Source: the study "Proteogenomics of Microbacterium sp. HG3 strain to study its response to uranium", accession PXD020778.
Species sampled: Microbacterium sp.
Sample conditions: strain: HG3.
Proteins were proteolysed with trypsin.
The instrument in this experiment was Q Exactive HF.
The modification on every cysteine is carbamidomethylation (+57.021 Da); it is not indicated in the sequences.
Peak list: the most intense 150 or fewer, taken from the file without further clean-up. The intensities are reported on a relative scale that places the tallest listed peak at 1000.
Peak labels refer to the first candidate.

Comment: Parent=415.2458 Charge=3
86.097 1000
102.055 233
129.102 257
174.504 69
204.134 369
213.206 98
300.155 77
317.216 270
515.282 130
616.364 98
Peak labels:
204.134	y2
317.216	y3
616.364	y6
515.282	b5
129.102	y1-H2O
300.155	internal EAV
86.097	immonium L/I
102.055	immonium E
First choice: DKLSAIEAVLGK
Certainty: fairly confident, 90%
Modified residues: none | Molecular formula: C55H98N14O18 | Monoisotopic mass: 1242.7184 Da | Explained intensity: 94% | Residues the ladder does not order: D1-A5, E7-V9, G11-K12